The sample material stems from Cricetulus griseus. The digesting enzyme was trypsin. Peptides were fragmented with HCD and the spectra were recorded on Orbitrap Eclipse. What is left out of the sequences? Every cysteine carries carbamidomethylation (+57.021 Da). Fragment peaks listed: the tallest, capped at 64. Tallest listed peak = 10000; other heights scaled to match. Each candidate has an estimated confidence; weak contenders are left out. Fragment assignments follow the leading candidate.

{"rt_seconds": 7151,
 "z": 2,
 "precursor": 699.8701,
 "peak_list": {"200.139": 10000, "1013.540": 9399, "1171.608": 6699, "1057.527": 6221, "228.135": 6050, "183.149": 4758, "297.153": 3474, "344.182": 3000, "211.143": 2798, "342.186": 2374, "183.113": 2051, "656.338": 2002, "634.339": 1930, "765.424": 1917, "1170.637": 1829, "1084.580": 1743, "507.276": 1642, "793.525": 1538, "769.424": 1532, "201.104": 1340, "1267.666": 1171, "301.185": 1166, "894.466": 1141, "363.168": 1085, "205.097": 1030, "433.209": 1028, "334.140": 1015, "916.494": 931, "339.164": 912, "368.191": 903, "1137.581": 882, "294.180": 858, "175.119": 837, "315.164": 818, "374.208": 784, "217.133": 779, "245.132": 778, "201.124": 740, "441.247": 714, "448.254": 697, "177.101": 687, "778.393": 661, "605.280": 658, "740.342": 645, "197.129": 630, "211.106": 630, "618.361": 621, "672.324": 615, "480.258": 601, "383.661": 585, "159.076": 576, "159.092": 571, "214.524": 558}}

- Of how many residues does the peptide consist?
  12 residues.

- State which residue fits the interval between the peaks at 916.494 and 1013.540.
  The gap comes to 97.046. The residue that fits is proline (P), residue mass 97.053.

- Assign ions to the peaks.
  294.180 → y2
441.247 → y3
656.338 → y5
769.424 → y6
916.494 → y7
1013.540 → y8
507.276 → y8^2
1084.580 → y9
1171.608 → y10
228.135 → b2
315.164 → b3
1267.666 → y11-17
634.339 → y11-17^2
211.106 → b2-17
297.153 → b3-18
368.191 → b4-18
200.139 → a2
159.076 → internal SA
183.113 → internal LS-18
201.124 → internal LS

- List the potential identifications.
  NLSAPFISQFFK (confidence 99%)

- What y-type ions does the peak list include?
  y2, y3, y5, y6, y7, y8, y9 and y10.